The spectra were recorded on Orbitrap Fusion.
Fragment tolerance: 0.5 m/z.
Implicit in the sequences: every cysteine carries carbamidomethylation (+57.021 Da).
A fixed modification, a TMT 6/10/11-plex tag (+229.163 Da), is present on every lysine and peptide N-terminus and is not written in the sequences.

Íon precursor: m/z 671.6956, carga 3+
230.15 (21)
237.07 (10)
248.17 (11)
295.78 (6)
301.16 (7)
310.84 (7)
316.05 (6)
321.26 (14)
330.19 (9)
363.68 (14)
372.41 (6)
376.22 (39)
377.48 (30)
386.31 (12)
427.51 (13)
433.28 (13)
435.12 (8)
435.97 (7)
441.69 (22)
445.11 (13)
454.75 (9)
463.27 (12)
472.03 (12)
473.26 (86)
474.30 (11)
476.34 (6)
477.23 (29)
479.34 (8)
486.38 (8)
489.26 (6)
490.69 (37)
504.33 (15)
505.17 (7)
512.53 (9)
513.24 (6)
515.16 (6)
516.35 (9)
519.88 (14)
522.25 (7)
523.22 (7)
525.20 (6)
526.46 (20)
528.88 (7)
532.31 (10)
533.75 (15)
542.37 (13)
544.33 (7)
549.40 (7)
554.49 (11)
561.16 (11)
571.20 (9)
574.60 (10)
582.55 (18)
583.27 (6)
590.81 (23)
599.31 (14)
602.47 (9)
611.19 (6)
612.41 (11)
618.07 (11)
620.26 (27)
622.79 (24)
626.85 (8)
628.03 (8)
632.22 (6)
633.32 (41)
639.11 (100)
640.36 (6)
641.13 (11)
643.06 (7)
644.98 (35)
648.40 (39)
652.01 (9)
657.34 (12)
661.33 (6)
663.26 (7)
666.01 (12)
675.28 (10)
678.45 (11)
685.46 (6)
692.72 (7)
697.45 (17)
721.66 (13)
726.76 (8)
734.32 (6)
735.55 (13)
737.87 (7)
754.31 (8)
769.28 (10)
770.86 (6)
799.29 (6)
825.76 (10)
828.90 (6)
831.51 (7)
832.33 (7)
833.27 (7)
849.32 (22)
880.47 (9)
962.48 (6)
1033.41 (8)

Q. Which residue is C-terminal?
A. That is lysine (K).

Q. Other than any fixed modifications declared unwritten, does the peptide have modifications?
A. Yes. On the peptide: phosphorylation on S3.

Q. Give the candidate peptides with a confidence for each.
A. RWS[+79.9663]IQAINDFPK, probability 99%

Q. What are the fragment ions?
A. 321.26 = b3-H3PO4^2 | 376.22 = y1 | 386.31 = b1 | 441.69 = b5-H3PO4^2 | 473.26 = y2 | 474.30 = y2 13C | 477.23 = b6-H3PO4^2 | 490.69 = b5^2 | 526.46 = b6^2 | 533.75 = b7-H3PO4^2 | 544.33 = a2 | 590.81 = b8-H3PO4^2 | 620.26 = y3 | 639.11 = precursor-H3PO4^3 | 648.40 = b9-H3PO4^2 | 697.45 = b9^2 | 721.66 = y10^2 or b10-H3PO4^2 | 754.31 = b4-H3PO4 | 832.33 = y5-NH3 | 849.32 = y5

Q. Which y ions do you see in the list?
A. y1, y2, y3 and y5.

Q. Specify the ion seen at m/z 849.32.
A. What appears at m/z 849.32 is y5, namely the last 5 residues (NDFPK), charge 1+.

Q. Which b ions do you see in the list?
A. b1, b5, b6 and b9.